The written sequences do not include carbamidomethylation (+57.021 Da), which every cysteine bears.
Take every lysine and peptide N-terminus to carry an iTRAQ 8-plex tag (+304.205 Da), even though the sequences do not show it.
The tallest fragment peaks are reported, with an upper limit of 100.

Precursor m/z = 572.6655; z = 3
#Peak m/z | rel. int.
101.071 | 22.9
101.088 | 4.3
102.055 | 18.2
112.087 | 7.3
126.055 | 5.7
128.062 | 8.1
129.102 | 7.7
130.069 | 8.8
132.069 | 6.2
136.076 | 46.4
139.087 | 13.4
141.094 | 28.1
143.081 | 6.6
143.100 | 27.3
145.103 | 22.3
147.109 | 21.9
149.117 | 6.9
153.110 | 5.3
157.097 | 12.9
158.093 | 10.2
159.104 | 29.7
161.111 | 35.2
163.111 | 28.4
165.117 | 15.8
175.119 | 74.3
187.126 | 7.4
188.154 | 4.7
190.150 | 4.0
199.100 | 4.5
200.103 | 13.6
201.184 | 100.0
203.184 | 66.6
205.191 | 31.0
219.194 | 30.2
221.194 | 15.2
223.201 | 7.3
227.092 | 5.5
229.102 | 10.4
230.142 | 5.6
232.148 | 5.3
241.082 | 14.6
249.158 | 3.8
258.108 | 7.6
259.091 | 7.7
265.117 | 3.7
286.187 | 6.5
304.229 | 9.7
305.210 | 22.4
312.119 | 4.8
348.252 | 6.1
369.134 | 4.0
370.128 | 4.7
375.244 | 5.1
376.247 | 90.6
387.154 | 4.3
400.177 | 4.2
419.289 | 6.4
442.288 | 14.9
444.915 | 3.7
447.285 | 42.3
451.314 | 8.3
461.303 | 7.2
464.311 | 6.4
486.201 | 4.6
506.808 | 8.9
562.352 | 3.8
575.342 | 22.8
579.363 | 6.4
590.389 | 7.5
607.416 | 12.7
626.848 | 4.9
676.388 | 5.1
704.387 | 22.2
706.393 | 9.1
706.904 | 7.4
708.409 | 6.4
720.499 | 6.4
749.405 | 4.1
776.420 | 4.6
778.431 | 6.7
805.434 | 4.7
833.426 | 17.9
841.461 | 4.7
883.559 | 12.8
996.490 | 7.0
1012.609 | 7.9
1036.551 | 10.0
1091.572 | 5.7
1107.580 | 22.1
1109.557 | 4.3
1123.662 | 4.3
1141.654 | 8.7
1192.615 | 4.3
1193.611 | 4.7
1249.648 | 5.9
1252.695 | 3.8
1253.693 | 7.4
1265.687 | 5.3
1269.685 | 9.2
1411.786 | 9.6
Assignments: y1 at 175.119, y2 at 607.416, y3 at 720.499, y4 at 883.559, y4²⁺ at 442.288, y5 at 1012.609, y5²⁺ at 506.808, y6 at 1141.654, y7 at 1269.685, b1 at 376.247, b2 at 447.285, b3 at 575.342, b4 at 704.387, b5 at 833.426, b6 at 996.490, b7 at 1109.557, y1-NH3 at 158.093, y2-NH3 at 590.389, y7-NH3 at 1252.695, y7-NH3²⁺ at 626.848, b7-H2O at 1091.572, a1 at 348.252, a2 at 419.289, a4 at 676.388, a5 at 805.434, int QEE-H2O at 369.134, int QEE at 387.154, imm(Q) at 101.071, imm(E) at 102.055, imm(R-NH3) at 112.087, imm(Y) at 136.076, whole tag at 305.210
Candidate: AAQEEYIKR - very high, 99%
Mods: only the fixed ones
Chemical formula: C62[13C]14H126N20[15N]2O22
Calculated mass: 1714.9827 Da
Intensity explained: 39%
Bond coverage: 8 of 8
Order not fixed by the main ion series: none

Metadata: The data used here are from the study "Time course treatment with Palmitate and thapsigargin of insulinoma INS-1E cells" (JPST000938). The biological source of the sample is Rattus rattus. Experimental condition: material: INS-1E insulinoma cells; strain: INS-1E. Cleaved with trypsin. Fragmentation by HCD; spectra measured on LTQ Orbitrap Velos.